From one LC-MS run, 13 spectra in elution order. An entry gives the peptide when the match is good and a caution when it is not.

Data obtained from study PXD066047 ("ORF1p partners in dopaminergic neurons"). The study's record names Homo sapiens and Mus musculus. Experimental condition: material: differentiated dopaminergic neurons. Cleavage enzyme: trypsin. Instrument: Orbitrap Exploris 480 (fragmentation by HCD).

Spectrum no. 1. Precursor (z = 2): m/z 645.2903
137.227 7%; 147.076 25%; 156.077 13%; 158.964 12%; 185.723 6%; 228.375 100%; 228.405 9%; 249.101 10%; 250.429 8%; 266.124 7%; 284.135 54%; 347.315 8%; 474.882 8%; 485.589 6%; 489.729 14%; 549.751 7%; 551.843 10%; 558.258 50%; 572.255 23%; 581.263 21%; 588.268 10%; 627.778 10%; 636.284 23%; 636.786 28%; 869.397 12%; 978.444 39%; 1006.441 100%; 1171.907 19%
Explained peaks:
b10+	1006.441
y2+	284.135
y10++	558.258
a10+	978.444
precursor-H2O++ isotope	636.786
y1+	147.076
b11++	572.255
precursor-H2O++	636.284
b6+	588.268
y2-H2O+	266.124
y10-NH3++	549.751
Best candidate: SSAGERHGSHHQ 90%
Chemical formula: C50H76N22O19; Intensity explained: 58%; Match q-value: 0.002; Protein match: Filaggrin (FLG, P20930); Taxon: Homo sapiens; Neutral mass: 1288.566 Da; Termini: one end was not made by the enzyme

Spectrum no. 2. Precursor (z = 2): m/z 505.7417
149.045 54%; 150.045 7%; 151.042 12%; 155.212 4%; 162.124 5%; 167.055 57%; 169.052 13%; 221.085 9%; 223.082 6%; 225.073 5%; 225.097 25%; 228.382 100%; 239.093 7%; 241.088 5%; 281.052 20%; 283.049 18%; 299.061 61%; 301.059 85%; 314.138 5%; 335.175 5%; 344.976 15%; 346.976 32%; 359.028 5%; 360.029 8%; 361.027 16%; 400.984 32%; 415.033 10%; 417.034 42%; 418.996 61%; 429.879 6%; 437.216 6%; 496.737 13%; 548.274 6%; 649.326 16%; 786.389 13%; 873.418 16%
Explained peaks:
b2+	225.097
y6+	649.326
y8+	873.418
y7+	786.389
precursor-H2O++	496.737
y5+	548.274
y8++	437.216
Best candidate: HSHTTSQGR 85%
Chemical formula: C39H63N17O15; Intensity explained: 12%; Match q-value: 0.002; Protein match: Filaggrin (FLG, P20930); Taxon: Homo sapiens; Neutral mass: 1009.469 Da; Termini: one end was not made by the enzyme

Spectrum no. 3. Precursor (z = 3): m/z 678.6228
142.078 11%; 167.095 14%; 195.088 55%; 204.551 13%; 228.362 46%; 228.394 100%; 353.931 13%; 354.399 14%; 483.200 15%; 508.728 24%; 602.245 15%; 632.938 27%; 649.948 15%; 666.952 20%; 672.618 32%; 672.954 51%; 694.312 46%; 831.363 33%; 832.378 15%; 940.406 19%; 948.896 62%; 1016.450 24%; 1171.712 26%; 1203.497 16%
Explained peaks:
y21++	948.896
b2+	195.088
precursor-NH3+++	672.954
y8+	694.312
y9+	831.363
precursor-H2O+++	672.618
y21+++	632.938
y11++	508.728
y11+	1016.450
b13+	1203.497
b13++	602.245
b6+	483.200
a2+	167.095
Best candidate: HGSGSGHSSSHGQHGSGSGRSS 90%
Chemical formula: C76H116N34O33; Intensity explained: 59%; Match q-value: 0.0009; Protein match: Hornerin (HRNR, Q86YZ3); Taxon: Homo sapiens; Neutral mass: 2032.847 Da; Termini: one end was not made by the enzyme

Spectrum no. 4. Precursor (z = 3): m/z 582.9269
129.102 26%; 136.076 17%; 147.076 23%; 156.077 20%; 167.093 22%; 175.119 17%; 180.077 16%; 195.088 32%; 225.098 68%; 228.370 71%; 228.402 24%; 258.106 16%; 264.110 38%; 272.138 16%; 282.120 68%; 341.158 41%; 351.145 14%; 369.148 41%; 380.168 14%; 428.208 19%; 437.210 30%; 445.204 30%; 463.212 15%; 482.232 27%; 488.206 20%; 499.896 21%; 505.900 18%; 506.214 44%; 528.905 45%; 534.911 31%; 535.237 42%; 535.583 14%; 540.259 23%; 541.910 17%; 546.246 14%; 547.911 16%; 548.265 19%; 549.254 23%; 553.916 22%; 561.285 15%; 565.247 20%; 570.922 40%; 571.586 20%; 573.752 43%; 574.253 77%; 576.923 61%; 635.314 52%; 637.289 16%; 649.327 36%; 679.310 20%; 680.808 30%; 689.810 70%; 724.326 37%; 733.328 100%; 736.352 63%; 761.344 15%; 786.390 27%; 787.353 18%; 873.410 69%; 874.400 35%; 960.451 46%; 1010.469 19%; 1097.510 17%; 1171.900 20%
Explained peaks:
y14++	733.328
y13++	689.810
y8+	873.410
HS internal	225.098
b3+	282.120
y7+	736.352
precursor-H2O+++	576.923
y6+	635.314
y9+	960.451
b10++	506.214
a4+	341.158
b4+	369.148
b3-H2O+	264.110
y14-H2O++	724.326
GH internal	195.088
y8++	437.210
y13-H2O++	680.808
y10-H2O++	540.259
y10++	549.254
y16+++	553.916
GH-CO internal	167.093
y8-H2O++	428.208
y10+	1097.510
b4-H2O+	351.145
Best candidate: SGHSGSHHSHTTSQGRS 90%
Chemical formula: C67H103N29O27; Intensity explained: 51%; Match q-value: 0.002; Protein match: Filaggrin (FLG, P20930); Taxon: Homo sapiens; Neutral mass: 1745.759 Da; Termini: one end was not made by the enzyme

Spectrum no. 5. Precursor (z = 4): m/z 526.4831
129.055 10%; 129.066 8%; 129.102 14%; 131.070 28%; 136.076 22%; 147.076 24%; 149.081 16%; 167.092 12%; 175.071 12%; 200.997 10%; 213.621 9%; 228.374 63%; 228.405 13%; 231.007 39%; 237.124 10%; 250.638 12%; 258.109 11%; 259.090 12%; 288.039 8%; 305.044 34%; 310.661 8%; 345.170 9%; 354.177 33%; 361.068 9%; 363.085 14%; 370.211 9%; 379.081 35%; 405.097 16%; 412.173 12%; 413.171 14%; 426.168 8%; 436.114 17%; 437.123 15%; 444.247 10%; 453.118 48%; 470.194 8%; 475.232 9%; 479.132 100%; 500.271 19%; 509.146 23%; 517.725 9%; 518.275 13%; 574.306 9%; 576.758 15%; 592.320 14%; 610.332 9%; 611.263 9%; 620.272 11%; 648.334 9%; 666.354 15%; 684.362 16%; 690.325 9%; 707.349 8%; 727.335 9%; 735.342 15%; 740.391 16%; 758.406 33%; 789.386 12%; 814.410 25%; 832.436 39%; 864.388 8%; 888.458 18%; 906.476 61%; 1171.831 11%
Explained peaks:
a2+	147.076
Imm-Y	136.076
b7+	735.342
b12++	576.758
y3+	413.171
y2-NH3+	259.090
b2+	175.071
y2-H2O+	258.109
y13++	620.272
b5+	475.232
y7+	727.335
y13-H2O++	611.263
a7+	707.349
y4+	470.194
b8+	864.388
Best candidate: SSSRGPYESGSGHSSGLGHQE 90%
Chemical formula: C84H127N29O35; Intensity explained: 16%; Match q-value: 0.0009; Protein match: Hornerin (HRNR, Q86YZ3); Taxon: Homo sapiens; Neutral mass: 2101.903 Da; Termini: one end was not made by the enzyme

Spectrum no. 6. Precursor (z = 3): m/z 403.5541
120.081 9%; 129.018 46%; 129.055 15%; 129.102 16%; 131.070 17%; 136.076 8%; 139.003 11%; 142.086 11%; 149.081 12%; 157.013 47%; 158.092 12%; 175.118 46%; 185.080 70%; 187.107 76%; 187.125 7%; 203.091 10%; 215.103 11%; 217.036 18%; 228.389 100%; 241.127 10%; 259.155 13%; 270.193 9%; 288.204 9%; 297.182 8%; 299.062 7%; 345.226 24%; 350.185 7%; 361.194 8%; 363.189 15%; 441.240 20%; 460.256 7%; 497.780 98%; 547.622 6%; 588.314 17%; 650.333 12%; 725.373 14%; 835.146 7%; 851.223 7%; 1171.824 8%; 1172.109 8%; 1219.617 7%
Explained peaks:
y9++	497.780
a2+	187.107
y1+	175.118
y3+	345.226
y8++	441.240
y6+	588.314
y7++	363.189
y7+	725.373
y1-NH3+	158.092
b2+	215.103
y4+	460.256
Best candidate: DVIRHGADAVR 99%
Chemical formula: C50H85N19O16; Intensity explained: 39%; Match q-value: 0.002; Protein match: Dermokine (DMKN, Q6E0U4); Taxon: Homo sapiens; Neutral mass: 1207.640 Da; Termini: one end was not made by the enzyme

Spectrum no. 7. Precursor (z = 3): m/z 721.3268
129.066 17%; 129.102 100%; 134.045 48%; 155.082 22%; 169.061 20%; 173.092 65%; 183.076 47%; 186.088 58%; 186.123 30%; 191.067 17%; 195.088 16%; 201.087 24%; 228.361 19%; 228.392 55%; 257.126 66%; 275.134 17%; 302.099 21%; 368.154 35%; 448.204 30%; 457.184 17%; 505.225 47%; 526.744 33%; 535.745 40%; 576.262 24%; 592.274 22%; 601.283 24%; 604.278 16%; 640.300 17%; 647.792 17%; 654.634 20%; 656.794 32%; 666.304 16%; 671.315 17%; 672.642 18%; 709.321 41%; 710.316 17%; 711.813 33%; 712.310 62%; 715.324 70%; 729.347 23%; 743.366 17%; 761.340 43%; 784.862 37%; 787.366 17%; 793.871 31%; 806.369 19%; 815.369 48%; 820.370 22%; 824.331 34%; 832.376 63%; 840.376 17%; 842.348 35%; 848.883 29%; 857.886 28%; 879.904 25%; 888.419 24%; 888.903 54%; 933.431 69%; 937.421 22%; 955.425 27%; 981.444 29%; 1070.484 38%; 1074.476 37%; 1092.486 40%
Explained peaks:
precursor-H2O+++	715.324
y10+	933.431
AGQ internal	257.126
a2+	173.092
y9+	832.376
GQ internal	186.088
y17++	888.903
y16++	815.369
y1+	134.045
b2-H2O+	183.076
y5+	505.225
y8+	761.340
y14-H2O++	709.321
b10+	1092.486
y11++	535.745
y11+	1070.484
b15-H2O++	784.862
b10-H2O+	1074.476
b8+	842.348
b4-H2O+	368.154
b8-H2O+	824.331
y11-H2O++	526.744
b12-H2O++	656.794
y4+	448.204
GK internal	186.123
y19++	981.444
b17-H2O++	848.883
b17++	857.886
b9+	955.425
y17-H2O++	879.904
y6+	576.262
b2+	201.087
b16-H2O++	820.370
b9-H2O+	937.421
y3-H2O+	302.099
y19+++	654.634
y16-H2O++	806.369
AG internal	129.066
FGHD internal	457.184
y2+	191.067
GH internal	195.088
y12++	604.278
Best candidate: EAGQFGHDIHHTAGQAGKEGD 99%
Chemical formula: C90H132N30O33; Intensity explained: 71%; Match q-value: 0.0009; Protein match: Suprabasin (SBSN, Q6UWP8); Taxon: Homo sapiens; Neutral mass: 2160.959 Da; Termini: one end was not made by the enzyme

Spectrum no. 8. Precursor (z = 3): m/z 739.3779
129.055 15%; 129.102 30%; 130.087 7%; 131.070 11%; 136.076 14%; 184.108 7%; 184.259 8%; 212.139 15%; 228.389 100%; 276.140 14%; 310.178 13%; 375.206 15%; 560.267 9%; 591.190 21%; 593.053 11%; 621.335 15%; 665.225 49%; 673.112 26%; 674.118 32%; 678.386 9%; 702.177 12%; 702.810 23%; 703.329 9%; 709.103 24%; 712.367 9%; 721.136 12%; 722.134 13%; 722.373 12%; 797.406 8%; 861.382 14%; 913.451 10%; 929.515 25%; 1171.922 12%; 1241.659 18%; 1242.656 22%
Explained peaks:
y1-H2O+	129.102
y8+	929.515
y11+ isotope	1242.656
y11+	1241.659
b2-CH4SO+	212.139
y11++	621.335
b3+	375.206
b2+	276.140
Imm-Y	136.076
b7+	861.382
y2+	310.178
y6-NH3+	678.386
y1-NH3+	130.087
Best candidate: M[Oxidation]KVQDQDLPNTPHSKAVYK isolated at M+1 90%
Chemical formula: C96H155N27O31S; Intensity explained: 33%; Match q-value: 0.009; Protein match: Desmocollin-1 (DSC1, Q08554); Taxon: Homo sapiens; Neutral mass: 2215.112 Da (M+1 peak)

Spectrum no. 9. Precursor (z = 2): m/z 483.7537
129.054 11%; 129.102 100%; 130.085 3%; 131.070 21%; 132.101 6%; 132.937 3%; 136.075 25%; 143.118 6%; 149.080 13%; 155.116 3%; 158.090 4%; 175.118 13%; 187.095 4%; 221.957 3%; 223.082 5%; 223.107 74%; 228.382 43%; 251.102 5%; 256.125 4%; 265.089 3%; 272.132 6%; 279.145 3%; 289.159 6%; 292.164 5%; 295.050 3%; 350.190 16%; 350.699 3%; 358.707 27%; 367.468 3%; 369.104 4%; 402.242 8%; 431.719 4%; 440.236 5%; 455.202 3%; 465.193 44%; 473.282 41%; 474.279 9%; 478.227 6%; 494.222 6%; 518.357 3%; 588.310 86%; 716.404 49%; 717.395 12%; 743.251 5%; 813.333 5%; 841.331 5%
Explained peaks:
y5+	588.310
a2+	223.107
y6+	716.404
y4+	473.282
y6++	358.707
Imm-Y	136.075
y6-NH3++	350.190
y1+	175.118
y3+	402.242
b4+	494.222
y2-NH3+	272.132
y2+	289.159
YKDA internal	478.227
y7++	440.236
YK internal	292.164
b2+	251.102
y1-NH3+	158.090
y7-NH3++	431.719
Best candidate: SYKDAINR 99%
Chemical formula: C41H67N13O14; Intensity explained: 54%; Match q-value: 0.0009; Protein match: Desmoplakin (DSP, P15924); Taxon: Homo sapiens; Neutral mass: 965.493 Da; Termini: one end was not made by the enzyme

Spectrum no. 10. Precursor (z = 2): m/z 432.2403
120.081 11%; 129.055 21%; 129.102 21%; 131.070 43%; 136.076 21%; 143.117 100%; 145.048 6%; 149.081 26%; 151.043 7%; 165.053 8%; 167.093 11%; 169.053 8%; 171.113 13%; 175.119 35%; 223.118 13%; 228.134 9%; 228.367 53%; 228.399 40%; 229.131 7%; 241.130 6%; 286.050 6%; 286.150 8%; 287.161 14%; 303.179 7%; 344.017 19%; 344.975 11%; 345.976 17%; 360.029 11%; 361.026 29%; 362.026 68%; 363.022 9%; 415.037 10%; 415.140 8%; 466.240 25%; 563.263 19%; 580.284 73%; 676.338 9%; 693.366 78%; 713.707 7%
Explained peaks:
a2+	143.117
y5+	693.366
y4+	580.284
y1+	175.119
y3+	466.240
Imm-Y	136.076
y4-NH3+	563.263
b2+	171.113
y5-NH3+	676.338
IN internal	228.134
y2-NH3+	286.150
y2+	303.179
Best candidate: GIINYQR 99%
Chemical formula: C38H62N12O11; Intensity explained: 45%; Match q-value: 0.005; Protein match: Keratin, type II cytoskeletal 1 (KRT1, P04264); Taxon: Homo sapiens; Neutral mass: 862.466 Da; Termini: one end was not made by the enzyme

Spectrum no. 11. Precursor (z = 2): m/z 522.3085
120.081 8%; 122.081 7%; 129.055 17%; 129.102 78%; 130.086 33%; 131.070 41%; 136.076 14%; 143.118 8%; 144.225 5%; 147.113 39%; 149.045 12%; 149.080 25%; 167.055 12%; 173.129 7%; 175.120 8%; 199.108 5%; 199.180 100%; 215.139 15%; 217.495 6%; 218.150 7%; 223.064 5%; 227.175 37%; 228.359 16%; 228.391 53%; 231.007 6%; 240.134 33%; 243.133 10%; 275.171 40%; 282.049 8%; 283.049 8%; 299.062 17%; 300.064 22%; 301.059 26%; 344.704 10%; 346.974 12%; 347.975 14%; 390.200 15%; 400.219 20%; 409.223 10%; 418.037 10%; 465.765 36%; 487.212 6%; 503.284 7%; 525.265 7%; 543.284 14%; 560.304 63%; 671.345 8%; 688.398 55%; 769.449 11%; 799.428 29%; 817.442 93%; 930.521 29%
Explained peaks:
a2+	199.180
y8+	817.442
y1-H2O+	129.102
y6+	560.304
y7+	688.398
y3+	275.171
y1+	147.113
b2+	227.175
y9++	465.765
y1-NH3+	130.086
y8-H2O+	799.428
y9+	930.521
y8-H2O++	400.219
LE-CO internal	215.139
y4+	390.200
y6-NH3+	543.284
b7+	769.449
y8++	409.223
y7++	344.704
LE internal	243.133
y5+	503.284
y2+	218.150
Best candidate: LLEKGLDGAK 99%
Chemical formula: C46H82N12O15; Intensity explained: 64%; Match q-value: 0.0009; Protein match: Dermcidin (DCD, P81605); Taxon: Homo sapiens; Neutral mass: 1042.602 Da; Termini: one end was not made by the enzyme

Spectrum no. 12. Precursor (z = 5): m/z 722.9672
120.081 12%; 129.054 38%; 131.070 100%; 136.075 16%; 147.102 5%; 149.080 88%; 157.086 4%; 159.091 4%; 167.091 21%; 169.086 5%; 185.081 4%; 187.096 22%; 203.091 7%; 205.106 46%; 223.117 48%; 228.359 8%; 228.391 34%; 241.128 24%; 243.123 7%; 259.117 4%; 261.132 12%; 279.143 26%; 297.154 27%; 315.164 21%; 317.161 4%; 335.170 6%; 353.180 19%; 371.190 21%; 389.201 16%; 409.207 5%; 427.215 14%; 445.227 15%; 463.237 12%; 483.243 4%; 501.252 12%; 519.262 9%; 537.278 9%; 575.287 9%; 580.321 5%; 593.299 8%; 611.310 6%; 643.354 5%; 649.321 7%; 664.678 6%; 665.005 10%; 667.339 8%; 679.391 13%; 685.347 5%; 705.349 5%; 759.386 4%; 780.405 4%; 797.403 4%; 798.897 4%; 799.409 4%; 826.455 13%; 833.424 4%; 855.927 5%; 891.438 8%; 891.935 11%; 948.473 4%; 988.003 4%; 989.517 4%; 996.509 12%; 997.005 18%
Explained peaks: no ion series assigned
Best candidate: unassigned
Neutral mass: 3609.800 Da

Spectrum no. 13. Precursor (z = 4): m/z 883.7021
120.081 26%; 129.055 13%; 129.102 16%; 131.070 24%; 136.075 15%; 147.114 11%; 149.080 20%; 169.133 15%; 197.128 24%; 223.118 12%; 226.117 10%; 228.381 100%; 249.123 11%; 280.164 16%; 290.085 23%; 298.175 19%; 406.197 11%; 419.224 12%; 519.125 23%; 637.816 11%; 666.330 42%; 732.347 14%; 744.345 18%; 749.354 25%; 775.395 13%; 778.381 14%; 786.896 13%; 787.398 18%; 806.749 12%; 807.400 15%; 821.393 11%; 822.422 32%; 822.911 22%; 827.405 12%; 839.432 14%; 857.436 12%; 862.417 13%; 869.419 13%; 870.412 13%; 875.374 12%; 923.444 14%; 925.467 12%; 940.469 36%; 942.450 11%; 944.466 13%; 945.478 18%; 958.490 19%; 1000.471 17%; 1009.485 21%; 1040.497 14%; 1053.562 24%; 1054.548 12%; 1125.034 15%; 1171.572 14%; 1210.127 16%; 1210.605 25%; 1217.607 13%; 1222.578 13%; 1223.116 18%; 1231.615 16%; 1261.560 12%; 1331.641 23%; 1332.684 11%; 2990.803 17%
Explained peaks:
y14++	666.330
b9-H2O+	940.469
Imm-F	120.081
b10-H2O+	1053.562
y14+	1331.641
y17++	822.911
PVT internal	298.175
b9+	958.490
b7+	744.345
y16++	787.398
y20-NH3++	1000.471
y1-H2O+	129.102
b8-H2O+	839.432
y16-H2O++	778.381
y12+	1217.607
y19++	944.466
b10-NH3+	1054.548
b8+	857.436
y1+	147.114
y13++	637.816
Best candidate: LATQSNEITIPVTFESRAQ[Deamidated]LGGPEAAKSDETAAK 60% / LATQSNEITIPVTFESR[Deamidated]AQLGGPEAAKSDETAAK 15% / LATQSNEITIPVTFESRAQLGGPEAAKSDETAAK isolated at M+1 10%
Protein match: Heat shock protein beta-1 (HSPB1, P04792); Taxon: Homo sapiens; Neutral mass: 3530.779 Da